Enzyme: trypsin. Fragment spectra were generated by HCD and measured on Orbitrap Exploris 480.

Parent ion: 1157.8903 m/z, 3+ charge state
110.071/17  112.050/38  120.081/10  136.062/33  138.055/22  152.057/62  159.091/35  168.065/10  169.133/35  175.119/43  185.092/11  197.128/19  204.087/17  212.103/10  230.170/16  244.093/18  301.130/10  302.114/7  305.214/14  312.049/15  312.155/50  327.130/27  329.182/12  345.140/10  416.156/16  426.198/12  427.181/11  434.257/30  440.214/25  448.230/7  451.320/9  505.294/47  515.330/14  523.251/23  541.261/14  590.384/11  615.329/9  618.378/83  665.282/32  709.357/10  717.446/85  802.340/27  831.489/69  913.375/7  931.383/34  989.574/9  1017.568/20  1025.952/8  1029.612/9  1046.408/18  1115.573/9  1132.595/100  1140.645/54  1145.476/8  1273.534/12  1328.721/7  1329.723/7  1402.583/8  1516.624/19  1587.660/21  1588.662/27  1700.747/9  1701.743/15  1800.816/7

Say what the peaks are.
175.119 -> y1 | 448.230 -> y3 | 665.282 -> y5 | 802.340 -> y6 | 931.383 -> y7 | 1046.408 -> y8 | 1145.476 -> y9 | 1273.534 -> y10 | 1402.583 -> y11 | 1516.624 -> y12 | 1587.660 -> y13 | 1700.747 -> y14 | 434.257 -> b1 | 505.294 -> b2 | 618.378 -> b3 | 717.446 -> b4 | 831.489 -> b5 | 1017.568 -> b6 | 1132.595 -> b7 | 1328.721 -> b9 | 913.375 -> y7-H2O | 1115.573 -> b7-NH3 | 590.384 -> a3 | 989.574 -> a6 | 169.133 -> int. PV-CO | 197.128 -> int. PV | 244.093 -> int. DQ | 301.130 -> int. NW | 302.114 -> int. WD | 312.155 -> int. DPV | 327.130 -> int. DQT-H2O | 329.182 -> int. QTV | 345.140 -> int. DQT | 416.156 -> int. NWD | 427.181 -> int. DPVD | 440.214 -> int. PVDQ | 541.261 -> int. PVDQT | 110.071 -> imm(H) | 159.091 -> imm(W) | 305.214 -> tag ion | 1329.723 -> b9 13C | 1588.662 -> y13 13C | 1701.743 -> y14 13C

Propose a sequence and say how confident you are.
[TMTpro]-EALVNWDPVDQTVLANEQVDEHGC[Carbamidomethyl]SWR (prob. 99%)

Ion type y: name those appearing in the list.
y1, y3, y5, y6, y7, y8, y9, y10, y11, y12, y13 and y14.

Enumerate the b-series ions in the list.
b1, b2, b3, b4, b5, b6, b7 and b9.

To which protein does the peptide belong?
Leucine--tRNA ligase, mitochondrial (LARS2, Q15031), residues 202 to 228.